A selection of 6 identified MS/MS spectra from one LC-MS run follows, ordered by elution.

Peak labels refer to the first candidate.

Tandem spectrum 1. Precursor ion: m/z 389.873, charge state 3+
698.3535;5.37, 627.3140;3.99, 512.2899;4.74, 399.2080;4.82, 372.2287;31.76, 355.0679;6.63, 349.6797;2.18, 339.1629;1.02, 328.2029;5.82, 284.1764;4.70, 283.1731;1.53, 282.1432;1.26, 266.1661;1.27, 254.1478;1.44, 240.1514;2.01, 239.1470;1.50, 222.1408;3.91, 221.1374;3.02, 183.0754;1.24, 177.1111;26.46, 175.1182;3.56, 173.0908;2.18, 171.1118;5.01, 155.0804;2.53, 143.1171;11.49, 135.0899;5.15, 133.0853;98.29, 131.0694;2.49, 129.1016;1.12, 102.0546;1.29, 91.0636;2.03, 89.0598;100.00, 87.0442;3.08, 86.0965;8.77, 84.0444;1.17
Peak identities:
* 84.0444 = imm E-H2O
* 86.0965 = imm L/I
* 102.0546 = a1
* 173.0908 = a2
* 175.1182 = y1
* 183.0754 = b2-H2O
* 282.1432 = b3-H2O
* 339.1629 = b4-H2O
* 349.6797 = y6++
* 399.2080 = y3
* 512.2899 = y4
* 627.3140 = y5
* 698.3535 = y6
Proposed peptide: EAVGLADLSHR (prob. 0.90)
Modified residues: none | Share of listed intensity explained: 11% | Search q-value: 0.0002 | Protein: Putative Aminomethyltransferase, glycine cleavage system T protein (NITMOv2_0944, A0A0K2G8U3) | Order not shown by the fragments: E1-L5, S9-H10

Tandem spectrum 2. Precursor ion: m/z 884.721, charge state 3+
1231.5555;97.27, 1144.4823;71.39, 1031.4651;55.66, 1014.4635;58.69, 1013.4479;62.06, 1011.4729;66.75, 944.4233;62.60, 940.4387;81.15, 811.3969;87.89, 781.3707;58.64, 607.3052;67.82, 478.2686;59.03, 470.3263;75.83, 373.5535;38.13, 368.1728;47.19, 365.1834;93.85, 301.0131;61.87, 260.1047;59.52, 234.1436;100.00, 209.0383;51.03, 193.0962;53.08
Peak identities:
* 234.1436 = y2
* 260.1047 = internal MQ
* 365.1834 = y3
* 368.1728 = b3
* 478.2686 = y4
* 607.3052 = y5
* 781.3707 = b7
* 811.3969 = y7
* 940.4387 = y8
* 944.4233 = b8
* 1011.4729 = y9
* 1013.4479 = b9-H2O
* 1031.4651 = b9
* 1144.4823 = b20++
* 1231.5555 = y11
Proposed peptide: MVHNGIEYSMMQGYAEGFELMSK (prob. 0.99)
Modified residues: none | Share of listed intensity explained: 76% | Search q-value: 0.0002 | Protein: 6-phosphogluconate dehydrogenase (Decarboxylating) (gnd, A0A0K2GAZ1) | Order not shown by the fragments: M1-H3, N4-E7, M10-Q12, G13-Y14, G17-F18, S22-K23

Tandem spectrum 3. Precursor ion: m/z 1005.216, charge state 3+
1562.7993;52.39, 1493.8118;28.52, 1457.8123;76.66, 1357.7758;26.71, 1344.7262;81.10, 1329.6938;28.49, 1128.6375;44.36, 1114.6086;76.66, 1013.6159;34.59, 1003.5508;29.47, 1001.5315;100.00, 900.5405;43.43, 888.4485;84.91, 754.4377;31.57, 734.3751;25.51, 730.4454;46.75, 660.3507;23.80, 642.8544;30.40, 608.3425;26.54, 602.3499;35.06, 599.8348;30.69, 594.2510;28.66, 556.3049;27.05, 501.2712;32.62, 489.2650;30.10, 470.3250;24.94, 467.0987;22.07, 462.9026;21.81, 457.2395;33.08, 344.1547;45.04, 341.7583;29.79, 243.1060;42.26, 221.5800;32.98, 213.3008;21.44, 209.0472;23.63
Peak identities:
* 243.1060 = internal GGQ
* 344.1547 = b6-NH3++
* 489.2650 = y4
* 501.2712 = b9++
* 599.8348 = b11-NH3++
* 602.3499 = y5
* 608.3425 = b11++
* 730.4454 = y6
* 888.4485 = b8
* 900.5405 = y8
* 1001.5315 = b9
* 1013.6159 = y9
* 1114.6086 = b10
* 1329.6938 = b13
* 1344.7262 = y12
* 1457.8123 = y13
Proposed peptide: KAM[+15.9949]LEDIAILTGGQVISEDLGIKLENVK (prob. 0.90)
Modified residues: oxidation on M3 | Share of listed intensity explained: 59% | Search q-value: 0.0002 | Protein: Chaperonin GroEL (groEL, A0A0K2G9S5) | Order not shown by the fragments: K1-A8, Q14-V15, S17-D19, G21-I22, E25-K28

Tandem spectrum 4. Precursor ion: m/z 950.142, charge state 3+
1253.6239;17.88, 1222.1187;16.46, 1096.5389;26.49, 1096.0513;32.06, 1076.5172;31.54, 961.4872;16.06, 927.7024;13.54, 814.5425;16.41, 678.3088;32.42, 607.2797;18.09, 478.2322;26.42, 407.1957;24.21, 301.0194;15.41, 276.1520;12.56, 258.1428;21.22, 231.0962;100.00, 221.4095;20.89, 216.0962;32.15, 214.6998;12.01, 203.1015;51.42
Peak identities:
* 203.1015 = a2
* 216.0962 = internal SQ
* 231.0962 = b2
* 258.1428 = y2-H2O
* 276.1520 = y2
* 407.1957 = y3
* 478.2322 = y4
* 607.2797 = y5
* 678.3088 = y6
* 1076.5172 = y10
* 1096.0513 = y21++
Proposed peptide: TEISQVGTISANNDKTIGDLIAEAMEK (prob. 0.90)
Modified residues: none | Share of listed intensity explained: 71% | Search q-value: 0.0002 | Protein: Chaperonin GroEL (groEL, A0A0K2G9S5) | Order not shown by the fragments: T1-E2, I3-V6, G7-I17, G18-I21, E26-K27

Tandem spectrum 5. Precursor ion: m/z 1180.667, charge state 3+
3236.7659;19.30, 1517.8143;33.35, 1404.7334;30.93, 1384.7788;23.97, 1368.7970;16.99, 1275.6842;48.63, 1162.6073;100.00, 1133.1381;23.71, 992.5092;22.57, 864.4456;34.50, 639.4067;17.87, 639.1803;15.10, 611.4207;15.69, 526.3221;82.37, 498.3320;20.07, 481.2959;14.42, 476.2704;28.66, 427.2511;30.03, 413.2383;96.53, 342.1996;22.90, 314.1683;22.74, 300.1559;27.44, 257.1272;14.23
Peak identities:
* 300.1559 = internal VEA
* 314.1683 = internal EAI
* 342.1996 = b3
* 413.2383 = b4
* 427.2511 = internal EAII
* 476.2704 = y4
* 526.3221 = b5
* 639.4067 = b6
* 864.4456 = y8
* 992.5092 = y9
* 1133.1381 = b20++
* 1162.6073 = y11
* 1275.6842 = y12
* 1404.7334 = y13
* 1517.8143 = y14
Proposed peptide: LVEAIIKPFKLDEVKDALLEIGIQGMTVTEVK (prob. 0.90)
Modified residues: none | Share of listed intensity explained: 82% | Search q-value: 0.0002 | Protein: Nitrogen regulatory protein PII (glnB, A0A0K2G9Q0) | Order not shown by the fragments: L1-E3, K7-L18, G22-I23, G25-V28, T29-K32

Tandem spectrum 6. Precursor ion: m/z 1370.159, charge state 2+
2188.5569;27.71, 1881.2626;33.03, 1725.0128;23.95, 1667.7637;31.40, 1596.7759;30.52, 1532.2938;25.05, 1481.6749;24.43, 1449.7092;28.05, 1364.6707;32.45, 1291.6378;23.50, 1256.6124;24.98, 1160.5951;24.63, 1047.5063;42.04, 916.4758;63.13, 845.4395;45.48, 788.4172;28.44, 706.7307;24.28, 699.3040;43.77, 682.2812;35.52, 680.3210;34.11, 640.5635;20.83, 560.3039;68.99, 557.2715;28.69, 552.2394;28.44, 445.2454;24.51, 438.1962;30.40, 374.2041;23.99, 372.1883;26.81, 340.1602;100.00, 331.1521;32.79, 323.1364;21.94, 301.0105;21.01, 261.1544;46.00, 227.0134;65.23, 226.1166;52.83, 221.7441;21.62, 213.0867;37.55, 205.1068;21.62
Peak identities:
* 226.1166 = internal PGA
* 261.1544 = y2
* 340.1602 = internal PGAN
* 372.1883 = y3-H2O
* 438.1962 = internal PDPGA
* 445.2454 = internal PYLA
* 552.2394 = internal PDPGAN
* 560.3039 = y5
* 682.2812 = b7-NH3
* 699.3040 = b7
* 788.4172 = y7
* 845.4395 = y8
* 916.4758 = y9
* 1047.5063 = y10
* 1160.5951 = y11
* 1291.6378 = y12
* 1449.7092 = y14
* 1596.7759 = y15
Proposed peptide: FPDPGANPYLAFSAMLMAGLDGIENK (prob. 0.90)
Modified residues: none | Share of listed intensity explained: 56% | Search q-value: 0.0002 | Protein: Glutamine synthetase (glnA, A0A0K2G9R8) | Order not shown by the fragments: F1-N7, P8-A11, S13-A14, L20-D21, G22-E24, N25-K26

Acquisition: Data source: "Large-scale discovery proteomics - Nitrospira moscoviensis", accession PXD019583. Origin (species): Nitrospira moscoviensis. Conditions of this sample: run type: fraction series; strain: M-1; genome: NZ_CP011801.1; material: cells; medium: NOB mineral salts medium with nitrite; setting: membrane bioreactor, steady state; extract: soluble protein fraction, high pH reversed-phase fractionated; fraction: high pH fraction 2. The digest was prepared with trypsin. The instrument was Q Exactive.